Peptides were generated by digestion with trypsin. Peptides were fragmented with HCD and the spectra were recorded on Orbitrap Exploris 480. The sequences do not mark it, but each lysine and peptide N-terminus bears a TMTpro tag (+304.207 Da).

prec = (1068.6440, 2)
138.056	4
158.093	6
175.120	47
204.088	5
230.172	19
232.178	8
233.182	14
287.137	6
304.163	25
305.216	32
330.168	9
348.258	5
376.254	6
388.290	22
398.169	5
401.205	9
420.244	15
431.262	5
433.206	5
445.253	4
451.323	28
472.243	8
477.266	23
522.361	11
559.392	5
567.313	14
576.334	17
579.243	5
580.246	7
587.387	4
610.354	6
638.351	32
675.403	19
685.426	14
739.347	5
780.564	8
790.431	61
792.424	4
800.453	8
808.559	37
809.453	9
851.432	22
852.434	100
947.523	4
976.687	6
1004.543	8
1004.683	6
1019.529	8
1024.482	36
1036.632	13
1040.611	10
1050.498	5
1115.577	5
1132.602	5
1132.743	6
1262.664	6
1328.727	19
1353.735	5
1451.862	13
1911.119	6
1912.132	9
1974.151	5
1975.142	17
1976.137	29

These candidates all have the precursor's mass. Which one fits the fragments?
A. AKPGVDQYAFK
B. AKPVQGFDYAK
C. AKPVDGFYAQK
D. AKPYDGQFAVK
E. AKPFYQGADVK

AKPVQGFDYAK, listed as B. Per candidate, the matched b and y ions number 4 for A, 13 for B, 6 for C, 4 for D and 4 for E.

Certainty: 99%
Peak labels:
808.56,b2
305.22,cleaved tag
451.32,y1
1328.73,y9
685.43,y3
1451.86,b8
522.36,y2
780.56,a2
800.45,y4
1004.54,y6
376.25,b1
1004.68,b4
1132.74,b5
976.69,a4
1132.60,y7
1115.58,y7-NH3
348.26,a1
947.52,y5